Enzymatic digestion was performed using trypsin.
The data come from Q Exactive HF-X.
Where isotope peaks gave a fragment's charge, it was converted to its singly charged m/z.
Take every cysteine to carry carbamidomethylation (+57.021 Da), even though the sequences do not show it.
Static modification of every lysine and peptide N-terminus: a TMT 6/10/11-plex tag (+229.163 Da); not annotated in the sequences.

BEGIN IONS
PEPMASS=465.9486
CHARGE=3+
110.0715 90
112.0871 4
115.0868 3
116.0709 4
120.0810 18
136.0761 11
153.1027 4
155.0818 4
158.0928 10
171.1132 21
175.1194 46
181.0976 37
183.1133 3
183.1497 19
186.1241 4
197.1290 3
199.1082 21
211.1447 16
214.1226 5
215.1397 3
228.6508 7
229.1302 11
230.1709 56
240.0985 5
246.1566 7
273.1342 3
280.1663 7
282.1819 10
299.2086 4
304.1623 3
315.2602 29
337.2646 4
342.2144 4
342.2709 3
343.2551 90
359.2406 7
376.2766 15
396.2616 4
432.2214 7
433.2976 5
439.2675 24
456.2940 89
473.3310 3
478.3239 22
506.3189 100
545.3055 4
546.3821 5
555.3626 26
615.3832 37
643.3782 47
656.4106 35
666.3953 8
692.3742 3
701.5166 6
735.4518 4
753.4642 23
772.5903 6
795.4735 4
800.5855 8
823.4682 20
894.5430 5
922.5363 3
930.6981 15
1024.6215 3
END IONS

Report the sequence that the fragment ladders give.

With m/z 465.9486 and charge 3+, the precursor has a neutral mass of 1394.824 Da.

Series: y; read from: C-terminus; start: water plus a proton (19.018):
y1 175.1194: +156.1016 = R
y2 246.1566: +71.0372 = A
y3 359.2406: +113.0840 = L/I
y4 456.2940: +97.0534 = P
y5 555.3626: +99.0686 = V
y6 656.4106: +101.0480 = T
y7 753.4642: +97.0536 = P
Beyond the last y ion, up to the whole peptide (MH+): 642.37 = a stretch that the mass alone does not identify

The b ions, taken from the N-terminus, build up from a proton (1.007):
b1 343.2551: +342.2478 = L/I with the terminal +229.16
b2 506.3189: +163.0638 = Y
b3 643.3782: +137.0593 = H

LYHPTVPLAR, calculated mass 1394.824 Da, is the peptide that was matched. Caveat: nothing in these steps tells L from I.

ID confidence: 0.99
Fragment assignments: [(506.3189, "b(2)"), (110.0715, "H immonium"), (343.2551, "b(1)"), (456.2940, "y(4)"), (230.1709, "tag ion"), (643.3782, "b(3)"), (175.1194, "y(1)"), (615.3832, "a(3)"), (181.0976, "int PT-H2O"), (656.4106, "y(6)"), (315.2602, "a(1)"), (555.3626, "y(5)"), (439.2675, "y(4)-NH3"), (753.4642, "y(7)"), (478.3239, "a(2)"), (199.1082, "int PT"), (171.1132, "int PT-CO"), (823.4682, "b(5)-H2O"), (183.1497, "int PL-CO"), (211.1447, "int PL"), (229.1302, "y(2)-NH3"), (136.0761, "Y immonium"), (282.1819, "int PLA"), (158.0928, "y(1)-NH3"), (359.2406, "y(3)"), (228.6508, "y(4)^2+"), (246.1566, "y(2)"), (735.4518, "y(7)-H2O"), (112.0871, "R-NH3 immonium"), (342.2144, "y(3)-NH3"), (922.5363, "b(6)-H2O"), (197.1290, "int VP")]